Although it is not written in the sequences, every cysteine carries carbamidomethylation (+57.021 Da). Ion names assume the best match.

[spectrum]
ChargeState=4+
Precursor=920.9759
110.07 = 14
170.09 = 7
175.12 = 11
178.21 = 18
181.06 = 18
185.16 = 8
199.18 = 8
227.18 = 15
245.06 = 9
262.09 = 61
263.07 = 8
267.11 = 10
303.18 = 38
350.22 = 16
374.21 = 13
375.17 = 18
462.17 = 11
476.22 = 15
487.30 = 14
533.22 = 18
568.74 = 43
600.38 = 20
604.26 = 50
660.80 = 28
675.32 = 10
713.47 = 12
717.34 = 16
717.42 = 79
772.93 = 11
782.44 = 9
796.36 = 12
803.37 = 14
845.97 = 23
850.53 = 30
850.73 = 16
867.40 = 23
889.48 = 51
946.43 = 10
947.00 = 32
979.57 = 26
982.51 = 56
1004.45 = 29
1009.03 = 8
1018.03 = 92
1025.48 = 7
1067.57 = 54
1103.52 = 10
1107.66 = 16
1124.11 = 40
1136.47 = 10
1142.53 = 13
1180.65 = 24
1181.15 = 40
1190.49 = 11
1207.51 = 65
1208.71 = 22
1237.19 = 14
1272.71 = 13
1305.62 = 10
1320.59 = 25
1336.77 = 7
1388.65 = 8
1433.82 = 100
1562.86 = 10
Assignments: 175.12 (y1); 303.18 (y2); 374.21 (y3); 487.30 (y4); 600.38 (y5); 713.47 (y6); 850.53 (y7); 979.57 (y8); 1107.66 (y9); 1208.71 (y10); 1336.77 (y11); 1433.82 (y12); 717.42 (y12^2); 1562.86 (y13); 845.97 (y15^2); 889.48 (y16^2); 947.00 (y17^2); 982.51 (y18^2); 1018.03 (y19^2); 1067.57 (y20^2); 1124.11 (y21^2); 1180.65 (y22^2); 1237.19 (y23^2); 1272.71 (y24^2); 262.09 (b2); 375.17 (b3); 476.22 (b4); 675.32 (b7); 803.37 (b8); 1136.47 (b11); 1207.51 (b12); 1320.59 (b13); 772.93 (y13-18^2); 1009.03 (y19-18^2); 245.06 (b2-17); 1190.49 (b12-17); 199.18 (internal IL-28); 227.18 (internal IL); 263.07 (internal M(+15.99)D); 267.11 (internal EH); 462.17 (internal AQM(+15.99)D); 110.07 (immonium H); 1181.15 (y22^2 isotope)
Matches:
  NM(+15.99)ITGAAQM(+15.99)DAAILLVAADSGAEPQTKEHLLLAQR via the M+1 peak	0.99
Mods: oxidation on M2 and oxidation on M9
Elemental formula: C156H263N45O53S2
Explained intensity: 76%
Neutral mass: 3679.874 Da (M+1 peak)

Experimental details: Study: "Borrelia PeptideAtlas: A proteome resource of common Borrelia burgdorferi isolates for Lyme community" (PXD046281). Species sampled: Borreliella burgdorferi. Recorded for this sample: run type: fraction series; strain: B31-5A4; extract: total proteome, high pH reversed-phase fractionation; fraction: fraction 7.